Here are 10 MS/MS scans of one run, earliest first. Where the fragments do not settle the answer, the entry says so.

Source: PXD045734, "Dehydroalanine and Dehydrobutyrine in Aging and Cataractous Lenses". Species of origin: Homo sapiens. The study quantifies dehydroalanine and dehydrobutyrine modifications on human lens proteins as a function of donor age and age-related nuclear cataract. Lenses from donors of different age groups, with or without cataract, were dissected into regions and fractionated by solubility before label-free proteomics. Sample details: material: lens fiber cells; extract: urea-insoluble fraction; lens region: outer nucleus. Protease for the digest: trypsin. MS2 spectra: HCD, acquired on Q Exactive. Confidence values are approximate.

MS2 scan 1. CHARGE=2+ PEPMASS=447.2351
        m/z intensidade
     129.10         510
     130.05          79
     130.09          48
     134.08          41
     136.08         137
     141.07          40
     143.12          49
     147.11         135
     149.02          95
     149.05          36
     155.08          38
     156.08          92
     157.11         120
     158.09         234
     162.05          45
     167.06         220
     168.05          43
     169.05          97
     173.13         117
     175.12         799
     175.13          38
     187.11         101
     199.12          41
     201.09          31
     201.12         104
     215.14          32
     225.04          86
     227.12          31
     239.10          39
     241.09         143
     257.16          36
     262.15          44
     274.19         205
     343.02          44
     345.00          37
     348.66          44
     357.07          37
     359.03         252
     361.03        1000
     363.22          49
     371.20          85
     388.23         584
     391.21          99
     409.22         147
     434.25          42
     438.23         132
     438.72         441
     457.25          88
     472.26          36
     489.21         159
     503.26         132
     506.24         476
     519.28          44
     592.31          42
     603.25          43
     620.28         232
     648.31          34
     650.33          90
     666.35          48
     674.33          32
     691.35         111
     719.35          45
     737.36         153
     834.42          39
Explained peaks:
m/z 175.12: y1
m/z 388.23: y3
m/z 506.24: b4
m/z 438.72: precursor-NH3²⁺
m/z 158.09: y1-NH3
m/z 620.28: b5
m/z 274.19: y2
m/z 489.21: b4-NH3
m/z 737.36: y6
m/z 503.26: y4
m/z 438.23: precursor-H2O²⁺
m/z 157.11: y1-H2O
m/z 691.35: a6
m/z 391.21: b3
m/z 650.33: y5
m/z 371.20: y3-NH3
m/z 363.22: a3
m/z 719.35: b6
m/z 603.25: b5-NH3
m/z 257.16: y2-NH3
m/z 227.12: b2-NH3
Ranked matches:
* RSFDNVR (firm)

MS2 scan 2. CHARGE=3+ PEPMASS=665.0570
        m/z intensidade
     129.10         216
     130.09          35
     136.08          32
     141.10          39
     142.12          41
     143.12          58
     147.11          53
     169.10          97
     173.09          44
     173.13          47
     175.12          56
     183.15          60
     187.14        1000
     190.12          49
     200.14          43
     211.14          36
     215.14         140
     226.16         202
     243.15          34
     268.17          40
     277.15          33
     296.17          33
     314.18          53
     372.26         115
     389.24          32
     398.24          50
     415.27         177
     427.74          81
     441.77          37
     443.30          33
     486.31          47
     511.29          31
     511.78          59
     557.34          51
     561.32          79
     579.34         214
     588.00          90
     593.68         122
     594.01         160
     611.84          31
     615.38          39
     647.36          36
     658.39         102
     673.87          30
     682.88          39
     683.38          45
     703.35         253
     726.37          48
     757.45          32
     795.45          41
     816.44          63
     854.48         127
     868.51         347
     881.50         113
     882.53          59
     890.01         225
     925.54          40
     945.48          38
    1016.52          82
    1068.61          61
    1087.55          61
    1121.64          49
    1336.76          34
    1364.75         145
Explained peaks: nothing assigned
Ranked matches: unidentified

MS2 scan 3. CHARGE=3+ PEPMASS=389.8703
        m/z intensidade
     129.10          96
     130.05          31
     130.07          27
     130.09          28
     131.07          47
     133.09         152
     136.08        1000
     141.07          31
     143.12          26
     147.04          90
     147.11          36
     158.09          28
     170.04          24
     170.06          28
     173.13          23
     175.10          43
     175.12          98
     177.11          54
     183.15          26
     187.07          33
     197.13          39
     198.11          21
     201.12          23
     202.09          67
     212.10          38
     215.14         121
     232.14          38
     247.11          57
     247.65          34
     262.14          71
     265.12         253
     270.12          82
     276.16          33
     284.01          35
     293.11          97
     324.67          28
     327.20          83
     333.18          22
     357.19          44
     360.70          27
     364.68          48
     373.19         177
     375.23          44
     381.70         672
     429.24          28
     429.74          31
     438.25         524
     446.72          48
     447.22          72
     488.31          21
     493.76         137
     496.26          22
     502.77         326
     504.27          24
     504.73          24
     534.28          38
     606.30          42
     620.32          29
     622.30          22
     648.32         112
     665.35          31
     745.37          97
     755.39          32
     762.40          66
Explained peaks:
m/z 136.08: immonium Y
m/z 381.70: y6²⁺
m/z 438.25: y7²⁺
m/z 502.77: y8²⁺
m/z 265.12: a2
m/z 373.19: y6-NH3²⁺
m/z 493.76: y8-H2O²⁺
m/z 648.32: y5-NH3
m/z 175.12: y1
m/z 745.37: y6-NH3
m/z 293.11: b2
m/z 762.40: y6
m/z 232.14: y2
m/z 534.28: y4-NH3
m/z 212.10: internal PN
m/z 276.16: y4²⁺
m/z 429.74: y7-NH3²⁺
m/z 665.35: y5
m/z 158.09: y1-NH3
m/z 324.67: y5-NH3²⁺
m/z 333.18: y5²⁺
Ranked matches:
* YELPNYRGR (firm)

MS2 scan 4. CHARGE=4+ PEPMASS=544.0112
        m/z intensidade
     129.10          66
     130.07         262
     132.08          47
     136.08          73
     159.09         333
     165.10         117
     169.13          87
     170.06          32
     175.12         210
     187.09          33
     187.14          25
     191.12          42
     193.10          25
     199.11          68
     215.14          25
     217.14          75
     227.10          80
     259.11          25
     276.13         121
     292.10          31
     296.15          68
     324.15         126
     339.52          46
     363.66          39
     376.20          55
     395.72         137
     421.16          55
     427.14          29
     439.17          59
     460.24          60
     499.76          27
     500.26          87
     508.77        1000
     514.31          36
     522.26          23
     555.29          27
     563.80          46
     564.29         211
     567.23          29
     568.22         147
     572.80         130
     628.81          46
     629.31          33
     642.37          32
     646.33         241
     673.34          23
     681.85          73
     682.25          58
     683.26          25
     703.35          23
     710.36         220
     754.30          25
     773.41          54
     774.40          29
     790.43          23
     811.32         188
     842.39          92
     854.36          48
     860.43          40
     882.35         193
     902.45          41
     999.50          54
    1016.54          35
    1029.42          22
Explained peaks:
m/z 508.77: y8²⁺
m/z 159.09: immonium W
m/z 646.33: y10²⁺
m/z 710.36: y12²⁺
m/z 564.29: y9-NH3²⁺
m/z 175.12: y1
m/z 882.35: b7
m/z 811.32: b6
m/z 568.22: b4
m/z 395.72: y6²⁺
m/z 572.80: y9²⁺
m/z 324.15: b2
m/z 276.13: internal FQ
m/z 500.26: y8-NH3²⁺
m/z 227.10: internal PQ(deam)
m/z 681.85: y11²⁺
m/z 199.11: internal PQ(deam)-CO
m/z 296.15: a2
m/z 460.24: y7²⁺
m/z 439.17: b3
m/z 421.16: b3-H2O
m/z 773.41: y6-NH3
m/z 999.50: y8-NH3
m/z 854.36: a7
m/z 563.80: y9-H2O²⁺
m/z 339.52: y8³⁺
m/z 902.45: y7-NH3
m/z 514.31: y4-NH3
m/z 1016.54: y8
m/z 642.37: y5-NH3
m/z 499.76: y8-H2O²⁺
m/z 754.30: b5
m/z 673.34: y11-NH3²⁺
m/z 790.43: y6
m/z 1029.42: b8
Ranked matches:
* HWN(deam)EWGAFQPQ(deam)MQSLRR (firm)

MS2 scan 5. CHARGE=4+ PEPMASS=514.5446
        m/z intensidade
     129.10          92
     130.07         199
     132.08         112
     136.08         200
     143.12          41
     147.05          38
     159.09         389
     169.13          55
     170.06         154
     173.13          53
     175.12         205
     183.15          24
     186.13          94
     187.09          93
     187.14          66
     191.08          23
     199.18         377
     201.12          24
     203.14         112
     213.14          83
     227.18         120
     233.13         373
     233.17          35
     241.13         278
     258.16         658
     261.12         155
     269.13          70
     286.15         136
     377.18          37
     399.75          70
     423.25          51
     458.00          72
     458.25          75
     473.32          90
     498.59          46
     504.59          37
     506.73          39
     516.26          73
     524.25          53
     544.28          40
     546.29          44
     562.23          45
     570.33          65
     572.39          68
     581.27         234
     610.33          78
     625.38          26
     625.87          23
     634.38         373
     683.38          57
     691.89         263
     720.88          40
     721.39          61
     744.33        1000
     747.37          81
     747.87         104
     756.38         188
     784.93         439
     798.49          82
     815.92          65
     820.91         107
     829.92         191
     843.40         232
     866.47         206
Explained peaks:
m/z 784.93: y13²⁺
m/z 159.09: immonium W
m/z 199.18: a2
m/z 634.38: y11²⁺
m/z 691.89: y12²⁺
m/z 866.47: y14²⁺
m/z 136.08: immonium Y
m/z 227.18: b2
m/z 129.10: y1-H2O
m/z 473.32: y4
m/z 798.49: y7
m/z 610.33: y15³⁺
m/z 458.00: y15⁴⁺
m/z 399.75: y7²⁺
m/z 572.39: y5
m/z 683.38: y12-NH3²⁺
m/z 423.25: y11³⁺
m/z 562.23: internal PYWN(deam)
m/z 625.38: y11-H2O²⁺
m/z 625.87: y11-NH3²⁺
Ranked matches:
* LLPYWN(deam)ERIAPEVLRGK (firm)

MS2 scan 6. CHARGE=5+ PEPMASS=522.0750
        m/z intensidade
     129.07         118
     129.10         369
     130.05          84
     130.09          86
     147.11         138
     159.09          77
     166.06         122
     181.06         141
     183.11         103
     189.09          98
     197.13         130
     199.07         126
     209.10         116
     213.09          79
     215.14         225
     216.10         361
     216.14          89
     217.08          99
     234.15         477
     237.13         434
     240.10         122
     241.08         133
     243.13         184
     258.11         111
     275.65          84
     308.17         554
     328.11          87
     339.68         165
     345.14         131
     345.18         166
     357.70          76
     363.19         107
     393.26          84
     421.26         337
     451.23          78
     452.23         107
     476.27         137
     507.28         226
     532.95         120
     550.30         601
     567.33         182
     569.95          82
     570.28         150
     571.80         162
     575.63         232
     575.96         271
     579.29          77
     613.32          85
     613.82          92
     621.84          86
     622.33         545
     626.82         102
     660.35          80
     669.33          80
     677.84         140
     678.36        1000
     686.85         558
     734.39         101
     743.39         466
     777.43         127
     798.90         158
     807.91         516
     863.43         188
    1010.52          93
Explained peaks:
m/z 678.36: b6
m/z 550.30: b5
m/z 686.85: y11²⁺
m/z 308.17: b3
m/z 622.33: y10²⁺
m/z 807.91: y13²⁺
m/z 234.15: y2
m/z 743.39: y12²⁺
m/z 237.13: b2
m/z 129.10: y1-H2O
m/z 216.10: internal SQ
m/z 421.26: b4
m/z 507.28: y8²⁺
m/z 215.14: internal LE-CO
m/z 863.43: y14-NH3²⁺
m/z 243.13: internal LE
m/z 345.18: y3-H2O
m/z 339.68: b6²⁺
m/z 571.80: y9²⁺
m/z 798.90: y13-H2O²⁺
m/z 677.84: y11-H2O²⁺
m/z 147.11: y1
m/z 476.27: y4
m/z 345.14: internal SQE
m/z 777.43: b7
m/z 199.07: internal ES-H2O
m/z 240.10: internal EQ-H2O
m/z 209.10: internal HA
m/z 258.11: internal EQ
m/z 363.19: y3
m/z 734.39: y12-H2O²⁺
m/z 217.08: internal ES
m/z 189.09: internal ES-CO
m/z 613.82: y10-NH3²⁺
m/z 216.14: y2-H2O
m/z 130.09: y1-NH3
m/z 613.32: y5
m/z 275.65: b5²⁺
m/z 393.26: a4
m/z 660.35: b6-H2O
m/z 451.23: internal HALE
Ranked matches:
* VHALEQVSQELETQ(deam)LRMHLESK (good)

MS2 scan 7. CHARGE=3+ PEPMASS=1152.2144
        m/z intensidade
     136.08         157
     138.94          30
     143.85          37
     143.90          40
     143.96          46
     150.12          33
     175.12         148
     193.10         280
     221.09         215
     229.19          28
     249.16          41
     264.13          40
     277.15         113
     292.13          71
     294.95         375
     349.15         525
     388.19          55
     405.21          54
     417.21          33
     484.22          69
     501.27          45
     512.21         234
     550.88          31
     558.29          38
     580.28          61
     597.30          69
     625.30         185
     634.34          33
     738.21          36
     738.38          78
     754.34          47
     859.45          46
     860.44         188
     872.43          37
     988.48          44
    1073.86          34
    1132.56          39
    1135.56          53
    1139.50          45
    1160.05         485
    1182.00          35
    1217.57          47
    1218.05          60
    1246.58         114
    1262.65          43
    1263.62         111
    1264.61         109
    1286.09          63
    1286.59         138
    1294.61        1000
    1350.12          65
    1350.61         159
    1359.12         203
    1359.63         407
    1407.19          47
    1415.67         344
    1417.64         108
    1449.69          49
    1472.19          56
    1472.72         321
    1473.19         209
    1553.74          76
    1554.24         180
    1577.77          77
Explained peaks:
m/z 1294.61: y21²⁺
m/z 349.15: b3
m/z 1160.05: y18²⁺
m/z 1359.63: y22²⁺ isotope
m/z 1415.67: y23²⁺
m/z 193.10: a2
m/z 512.21: b4
m/z 221.09: b2
m/z 1359.12: y22²⁺
m/z 860.44: y7
m/z 625.30: b5
m/z 1554.24: y25²⁺ isotope
m/z 1350.61: y22-NH3²⁺
m/z 136.08: immonium Y
m/z 175.12: y1
m/z 1286.59: y21-NH3²⁺ isotope
m/z 1246.58: y11-NH3
m/z 277.15: internal YL
m/z 1263.62: y11
m/z 738.38: b6
m/z 1553.74: y25²⁺
m/z 292.13: internal YQ
m/z 597.30: a5
m/z 484.22: a4
m/z 1350.12: y22-H2O²⁺
m/z 1286.09: y21-NH3²⁺
m/z 1472.19: y24²⁺
m/z 405.21: internal QYL
m/z 1135.56: y9
m/z 1449.69: y12
m/z 1217.57: y19²⁺
m/z 988.48: y8
m/z 249.16: internal YL-CO
m/z 264.13: internal YQ-CO
m/z 634.34: y5
Ranked matches:
* GYQYLLEPGDFRHWNEWGAFQPQ(deam)MQSLR (fair)
* GYQYLLEPGDFRHWNEWGAFQ(deam)PQMQSLR (speculative)

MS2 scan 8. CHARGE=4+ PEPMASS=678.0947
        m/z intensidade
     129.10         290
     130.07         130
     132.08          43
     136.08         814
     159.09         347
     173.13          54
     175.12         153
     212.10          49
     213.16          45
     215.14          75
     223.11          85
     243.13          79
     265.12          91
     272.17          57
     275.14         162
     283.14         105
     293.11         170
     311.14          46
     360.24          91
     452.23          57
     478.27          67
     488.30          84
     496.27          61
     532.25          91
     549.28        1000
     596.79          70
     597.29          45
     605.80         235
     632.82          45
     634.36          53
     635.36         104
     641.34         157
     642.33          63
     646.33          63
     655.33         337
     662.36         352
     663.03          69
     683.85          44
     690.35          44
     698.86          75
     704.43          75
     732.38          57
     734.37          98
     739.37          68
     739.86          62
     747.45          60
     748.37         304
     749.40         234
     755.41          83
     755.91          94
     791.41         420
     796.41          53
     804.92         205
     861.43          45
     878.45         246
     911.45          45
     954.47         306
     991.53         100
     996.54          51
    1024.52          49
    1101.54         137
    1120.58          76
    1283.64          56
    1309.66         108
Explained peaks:
m/z 549.28: y4
m/z 136.08: immonium Y
m/z 791.41: y6
m/z 662.36: y5
m/z 159.09: immonium W
m/z 655.33: b11²⁺
m/z 954.47: y7
m/z 748.37: b12²⁺
m/z 878.45: b14²⁺
m/z 605.80: b10²⁺
m/z 804.92: b13²⁺
m/z 293.11: internal YE
m/z 275.14: y4²⁺
m/z 175.12: y1
m/z 1101.54: y8
m/z 1309.66: b11
m/z 283.14: internal FY-CO
m/z 265.12: internal YE-CO
m/z 532.25: y4-NH3
m/z 243.13: b2
m/z 215.14: a2
m/z 596.79: b10-H2O²⁺
m/z 739.37: b12-H2O²⁺
m/z 646.33: b11-H2O²⁺
m/z 739.86: b12-NH3²⁺
m/z 452.23: y3
m/z 1024.52: b8
m/z 212.10: internal PN
m/z 311.14: internal FY
m/z 911.45: b7
m/z 597.29: b10-NH3²⁺
m/z 213.16: internal VL
Ranked matches:
* EIHSC(cam)K(cam)VLEGVWIFYELPNYR (speculative)
* EIH(cam)SC(cam)KVLEGVWIFYELPNYR (speculative)
* (cam)-EIHSC(cam)KVLEGVWIFYELPNYR (speculative)

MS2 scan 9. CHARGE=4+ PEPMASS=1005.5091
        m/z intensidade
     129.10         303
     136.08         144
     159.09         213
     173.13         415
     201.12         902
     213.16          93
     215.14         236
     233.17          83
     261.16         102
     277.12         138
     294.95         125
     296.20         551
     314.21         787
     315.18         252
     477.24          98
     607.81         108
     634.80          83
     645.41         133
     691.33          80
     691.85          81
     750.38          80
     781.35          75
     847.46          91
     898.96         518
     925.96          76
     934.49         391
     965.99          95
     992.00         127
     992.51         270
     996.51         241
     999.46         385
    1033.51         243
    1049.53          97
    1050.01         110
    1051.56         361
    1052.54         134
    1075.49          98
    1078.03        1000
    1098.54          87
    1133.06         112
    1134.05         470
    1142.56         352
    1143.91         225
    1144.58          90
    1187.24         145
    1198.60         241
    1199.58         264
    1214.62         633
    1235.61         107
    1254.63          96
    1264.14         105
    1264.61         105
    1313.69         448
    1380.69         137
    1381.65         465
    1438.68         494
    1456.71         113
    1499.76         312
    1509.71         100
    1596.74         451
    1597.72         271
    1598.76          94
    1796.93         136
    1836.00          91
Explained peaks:
m/z 1078.03: y20²⁺
m/z 201.12: b2
m/z 314.21: b3
m/z 1214.62: y11
m/z 296.20: b3-H2O
m/z 898.96: y16²⁺
m/z 1313.69: y12
m/z 173.13: a2
m/z 934.49: y17²⁺
m/z 1051.56: y10
m/z 1499.76: y13
m/z 129.10: y1-H2O
m/z 992.51: y18²⁺ isotope
m/z 1198.60: y22²⁺
m/z 215.14: internal TI
m/z 159.09: immonium W
m/z 136.08: immonium Y
m/z 277.12: internal FE
m/z 1380.69: b13
m/z 1796.93: y16
m/z 645.41: y6
m/z 992.00: y18²⁺
m/z 1133.06: y21-H2O²⁺
m/z 607.81: y11²⁺
m/z 1235.61: y34³⁺
m/z 261.16: internal LF
m/z 477.24: internal SLFE
m/z 1049.53: y19²⁺
m/z 1254.63: y23-NH3²⁺
m/z 847.46: y8
m/z 233.17: internal LF-CO
m/z 750.38: y13²⁺
m/z 925.96: y17-NH3²⁺
Ranked matches:
* ISLFEGANFKGN(deam)TIEIQGDDAPSLWVYGFSDRVGSVK with an M+1 precursor (fair)

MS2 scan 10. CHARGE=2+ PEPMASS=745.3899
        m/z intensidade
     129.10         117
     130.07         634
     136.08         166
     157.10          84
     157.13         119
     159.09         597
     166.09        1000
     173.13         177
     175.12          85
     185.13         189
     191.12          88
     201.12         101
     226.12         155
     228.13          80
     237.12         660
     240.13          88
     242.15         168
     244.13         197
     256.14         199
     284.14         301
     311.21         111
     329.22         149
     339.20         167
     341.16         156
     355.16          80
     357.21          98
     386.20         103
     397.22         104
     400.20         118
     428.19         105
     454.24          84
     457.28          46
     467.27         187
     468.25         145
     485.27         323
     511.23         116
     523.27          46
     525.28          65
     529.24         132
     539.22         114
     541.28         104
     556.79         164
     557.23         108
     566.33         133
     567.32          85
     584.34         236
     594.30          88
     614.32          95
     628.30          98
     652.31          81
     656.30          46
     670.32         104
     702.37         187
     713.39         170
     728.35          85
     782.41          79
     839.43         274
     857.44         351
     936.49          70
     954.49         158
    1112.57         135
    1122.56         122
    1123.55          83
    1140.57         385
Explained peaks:
m/z 166.09: y1
m/z 237.12: y2
m/z 159.09: immonium W
m/z 1140.57: b11
m/z 857.44: b9
m/z 485.27: b5
m/z 284.14: internal PW
m/z 839.43: b9-H2O
m/z 584.34: b6
m/z 256.14: internal PW-CO
m/z 244.13: b3
m/z 185.13: internal LA
m/z 467.27: b5-H2O
m/z 173.13: internal SI-CO
m/z 713.39: b7
m/z 242.15: internal IQ
m/z 339.20: b4-H2O
m/z 954.49: b10
m/z 341.16: internal GPW
m/z 226.12: b3-H2O
m/z 329.22: a4
m/z 468.25: b5-NH3
m/z 1112.57: a11
m/z 566.33: b6-H2O
m/z 1122.56: b11-H2O
m/z 157.13: internal LA-CO
m/z 129.10: a2
m/z 428.19: internal SGPW
m/z 397.22: internal PWL
m/z 386.20: internal GSIQ
m/z 201.12: internal SI
m/z 357.21: b4
m/z 157.10: b2
m/z 1123.55: b11-NH3
m/z 228.13: internal QV
m/z 782.41: b8-H2O
m/z 457.28: a5
Ranked matches:
* VGSIQVESGPWLAF (firm)